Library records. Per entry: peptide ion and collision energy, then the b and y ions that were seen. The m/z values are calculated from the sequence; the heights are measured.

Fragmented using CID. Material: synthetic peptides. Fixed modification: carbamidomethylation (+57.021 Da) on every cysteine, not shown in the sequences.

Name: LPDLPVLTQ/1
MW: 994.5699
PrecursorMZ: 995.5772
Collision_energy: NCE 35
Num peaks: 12
326.17 100 b3
361.21 22 y3
439.26 100 b4
460.28 4 y4
536.31 75 b5
557.33 805 y5
635.38 999 b6
670.41 121 y6
748.46 860 b7
785.44 60 y7
849.51 774 b8
882.49 132 y8

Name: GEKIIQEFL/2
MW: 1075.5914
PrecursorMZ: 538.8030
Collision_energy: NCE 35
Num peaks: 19
187.07 17 b2
271.17 1 b5^2
279.17 294 y2
315.17 68 b3
335.20 6 b6^2
399.72 102 b7^2
408.21 167 y3
428.25 211 b4
473.26 999 b8^2
510.29 28 y8^2
536.27 1 y4
541.33 24 b5
649.36 112 y5
669.39 367 b6
762.44 134 y6
798.44 505 b7
890.53 59 y7
945.50 474 b8
1019.58 1 y8

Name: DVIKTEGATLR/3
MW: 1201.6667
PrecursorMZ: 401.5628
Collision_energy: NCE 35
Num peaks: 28
175.12 16 y1
195.13 6 y3^2
215.10 183 b2
230.65 4 y4^2
259.16 5 y5^2
288.20 15 y2
323.68 24 y6^2
328.19 14 b3
343.69 10 b6^2
372.20 15 b7^2
374.20 7 y7^2
389.25 88 y3
407.72 4 b8^2
438.25 77 y8^2
456.28 4 b4
458.24 12 b9^2
460.29 7 y4
494.79 999 y9^2
514.78 2 b10^2
517.31 16 y5
544.33 2 y10^2
557.33 3 b5
646.35 1 y6
686.37 8 b6
743.39 4 b7
747.40 5 y7
814.43 3 b8
875.49 1 y8

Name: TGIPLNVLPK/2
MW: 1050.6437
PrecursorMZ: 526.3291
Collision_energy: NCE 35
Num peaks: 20
159.08 9 b2
244.17 59 y2
272.16 215 b3
342.23 1 y6^2
357.25 18 y3
369.21 3 b4
390.75 472 y7^2
447.29 67 y8^2
456.32 3 y4
475.81 1 y9^2
482.30 5 b5
570.36 11 y5
596.34 3 b6
683.45 11 y6
695.41 14 b7
780.50 999 y7
808.49 40 b8
893.58 4 y8
905.55 2 b9
950.60 1 y9

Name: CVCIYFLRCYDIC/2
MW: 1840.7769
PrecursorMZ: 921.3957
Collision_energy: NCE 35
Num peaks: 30
260.11 5 b2
292.13 52 y2
407.16 42 y3
420.14 76 b3
500.22 9 y7^2
533.22 69 b4
570.22 33 y4
636.79 22 b9^2
655.29 17 y9^2
696.28 88 b5
718.32 41 b10^2
730.25 151 y5
775.83 999 b11^2
791.85 26 y11^2
832.38 682 b12^2
841.38 28 y12^2
843.35 95 b6
886.35 410 y6
956.44 200 b7
999.44 144 y7
1112.54 254 b8
1146.51 235 y8
1272.57 82 b9
1309.57 210 y9
1422.65 62 y10
1435.63 241 b10
1550.66 233 b11
1582.69 71 y11
1663.74 209 b12
1681.75 2 y12

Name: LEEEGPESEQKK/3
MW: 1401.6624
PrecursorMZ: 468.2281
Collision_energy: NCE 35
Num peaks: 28
147.11 3 y1
202.14 2 y3^2
243.13 249 b2
266.66 1 y4^2
275.21 4 y2
310.17 25 y5^2
372.18 21 b3
374.70 1 y6^2
403.27 9 y3
423.22 18 y7^2
451.73 118 y8^2
501.22 15 b4
516.25 105 y9^2
532.31 5 y4
558.24 6 b5
580.78 999 y10^2
619.34 25 y5
628.79 8 b11^2
645.30 531 y11^2
655.29 2 b6
748.38 2 y6
784.34 8 b7
845.44 3 y7
871.37 1 b8
902.46 9 y8
1000.41 3 b9
1031.50 1 y9
1128.47 1 b10

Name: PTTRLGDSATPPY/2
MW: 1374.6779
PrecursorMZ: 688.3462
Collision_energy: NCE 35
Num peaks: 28
199.11 1 b2
279.13 157 y2
300.16 1 b3
371.20 1 b7^2
376.19 773 y3
450.23 1 b9^2
456.26 12 b4
477.23 49 y4
500.76 7 b10^2
548.27 2 y5
549.28 45 b11^2
569.34 10 b5
589.30 25 y11^2
597.81 40 b12^2
626.36 12 b6
635.30 19 y6
639.82 3 y12^2
741.39 49 b7
750.33 3 y7
807.35 8 y8
828.42 9 b8
899.46 88 b9
920.44 6 y9
1000.51 999 b10
1076.54 2 y10
1097.56 8 b11
1177.58 6 y11
1278.63 1 y12

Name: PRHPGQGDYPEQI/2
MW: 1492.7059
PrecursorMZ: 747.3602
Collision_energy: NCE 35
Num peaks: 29
254.16 91 b2
260.16 35 y2
337.18 2 b6^2
389.20 19 y3
391.22 211 b3
423.20 29 b8^2
486.26 311 y4
488.27 24 b4
504.74 101 b9^2
545.29 77 b5
553.26 66 b10^2
617.78 278 b11^2
620.78 2 y11^2
649.32 748 y5
673.35 165 b6
681.81 669 b12^2
698.83 62 y12^2
730.37 150 b7
764.35 2 y6
821.37 14 y7
845.40 999 b8
949.43 20 y8
1006.45 40 y9
1008.46 710 b9
1103.50 515 y10
1105.52 30 b10
1234.56 129 b11
1240.56 80 y11
1396.66 1 y12

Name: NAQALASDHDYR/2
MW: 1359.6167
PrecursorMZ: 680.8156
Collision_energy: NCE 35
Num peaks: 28
186.09 1 b2
314.15 142 b3
338.18 850 y2
385.18 156 b4
396.67 5 y6^2
432.19 8 y7^2
453.21 87 y3
488.73 16 y8^2
498.27 74 b5
512.23 2 b10^2
524.25 55 y9^2
569.30 72 b6
588.28 150 y10^2
590.27 161 y4
593.76 4 b11^2
623.79 99 y11^2
656.34 26 b7
705.30 127 y5
771.36 24 b8
792.33 471 y6
863.36 712 y7
908.42 54 b9
976.45 358 y8
1023.45 999 b10
1047.49 329 y9
1175.54 45 y10
1186.51 37 b11
1246.58 1 y11

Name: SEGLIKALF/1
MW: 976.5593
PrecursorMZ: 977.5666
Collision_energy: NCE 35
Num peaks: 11
350.21 7 y3
387.19 69 b4
478.30 94 y4
500.27 172 b5
591.39 34 y5
628.37 56 b6
699.40 524 b7
704.47 3 y6
761.49 78 y7
812.49 999 b8
890.53 6 y8

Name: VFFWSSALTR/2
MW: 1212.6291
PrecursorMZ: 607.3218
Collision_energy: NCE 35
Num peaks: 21
175.12 6 y1
247.14 287 b2
274.16 1 y5^2
276.17 87 y2
389.25 107 y3
394.21 172 b3
410.72 5 y7^2
460.29 95 y4
484.25 406 y8^2
547.32 228 y5
557.79 49 y9^2
580.29 189 b4
634.35 549 y6
667.32 59 b5
754.36 36 b6
820.43 506 y7
825.39 57 b7
938.48 78 b8
967.50 999 y8
1039.52 22 b9
1114.57 21 y9